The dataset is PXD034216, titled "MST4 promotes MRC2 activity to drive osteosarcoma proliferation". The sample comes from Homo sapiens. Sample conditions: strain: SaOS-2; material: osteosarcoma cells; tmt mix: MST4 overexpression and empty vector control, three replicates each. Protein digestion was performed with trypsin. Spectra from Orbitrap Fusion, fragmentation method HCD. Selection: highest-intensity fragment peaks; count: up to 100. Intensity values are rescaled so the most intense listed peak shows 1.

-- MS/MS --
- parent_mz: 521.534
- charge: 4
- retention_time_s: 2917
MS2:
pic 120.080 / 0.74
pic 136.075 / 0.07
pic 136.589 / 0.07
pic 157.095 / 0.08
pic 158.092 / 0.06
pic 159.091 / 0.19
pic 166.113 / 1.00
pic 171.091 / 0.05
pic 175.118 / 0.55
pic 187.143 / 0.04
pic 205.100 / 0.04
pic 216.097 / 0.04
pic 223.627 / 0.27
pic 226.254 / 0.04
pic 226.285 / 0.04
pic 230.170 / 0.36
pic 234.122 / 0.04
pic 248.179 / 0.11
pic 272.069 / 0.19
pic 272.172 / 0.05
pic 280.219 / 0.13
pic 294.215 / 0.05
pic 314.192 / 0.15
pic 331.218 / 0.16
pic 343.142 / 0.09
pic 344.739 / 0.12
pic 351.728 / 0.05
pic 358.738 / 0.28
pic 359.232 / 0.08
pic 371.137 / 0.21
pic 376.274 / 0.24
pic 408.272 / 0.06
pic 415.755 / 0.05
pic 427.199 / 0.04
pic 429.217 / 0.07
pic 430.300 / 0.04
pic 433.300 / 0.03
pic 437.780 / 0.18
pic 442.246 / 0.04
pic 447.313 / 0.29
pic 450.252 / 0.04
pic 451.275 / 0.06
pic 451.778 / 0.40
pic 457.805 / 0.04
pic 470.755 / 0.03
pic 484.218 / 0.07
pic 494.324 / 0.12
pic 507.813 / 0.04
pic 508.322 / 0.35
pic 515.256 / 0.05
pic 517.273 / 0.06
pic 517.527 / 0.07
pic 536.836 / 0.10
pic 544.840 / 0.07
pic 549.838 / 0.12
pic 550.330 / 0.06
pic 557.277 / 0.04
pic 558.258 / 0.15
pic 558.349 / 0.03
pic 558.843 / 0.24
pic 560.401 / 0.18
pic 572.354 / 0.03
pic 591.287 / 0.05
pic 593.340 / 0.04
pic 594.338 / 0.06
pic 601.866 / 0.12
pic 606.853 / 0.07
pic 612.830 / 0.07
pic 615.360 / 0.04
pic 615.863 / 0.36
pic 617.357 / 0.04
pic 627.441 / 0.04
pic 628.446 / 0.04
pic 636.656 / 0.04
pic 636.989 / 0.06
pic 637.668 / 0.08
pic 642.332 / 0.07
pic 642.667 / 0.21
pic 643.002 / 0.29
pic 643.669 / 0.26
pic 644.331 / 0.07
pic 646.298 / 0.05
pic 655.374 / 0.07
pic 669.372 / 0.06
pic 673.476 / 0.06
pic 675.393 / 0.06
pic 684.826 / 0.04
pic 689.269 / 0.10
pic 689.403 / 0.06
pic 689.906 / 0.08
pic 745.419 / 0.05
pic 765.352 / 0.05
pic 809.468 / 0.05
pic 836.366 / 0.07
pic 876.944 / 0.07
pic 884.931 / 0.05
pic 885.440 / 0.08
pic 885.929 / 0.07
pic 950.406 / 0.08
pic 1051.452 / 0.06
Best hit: [+229.1629]-K[+229.1629]EWLTNFMEDRR (near certain)
PTMs: a TMT 6/10/11-plex tag on the N-terminus and a TMT 6/10/11-plex tag on K1
Theoretical neutral mass: 2082.1086 Da
Intensity explained: 54%
Bonds covered: 10 of 11
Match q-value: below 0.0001
Neutral mass: 2082.107 Da
Ions assigned: 175.118 [y1], 331.218 [y2], 166.113 [y2^2], 223.627 [y3^2], 427.199 [y6^2], 484.218 [y7^2], 591.287 [y9^2], 294.215 [b1^2], 358.738 [b2^2], 451.778 [b3^2], 508.322 [b4^2], 558.843 [b5^2], 615.863 [b6^2], 689.403 [b7^2], 876.944 [b10^2], 158.092 [y1-NH3], 314.192 [y2-NH3], 429.217 [y3-NH3], 557.277 [y4-H2O], 558.258 [y4-NH3], 836.366 [y6-NH3], 950.406 [y7-NH3], 1051.452 [y8-NH3], 549.838 [b5-H2O^2], 550.330 [b5-NH3^2], 606.853 [b6-H2O^2], 517.273 [parent-NH3^4], 216.097 [TN internal], 515.256 [WLTN internal], 120.080 [immonium F], 159.091 [immonium W], 230.170 [intact tag], 517.527 [parent-NH3^4 iso1], 689.906 [b7^2 iso1]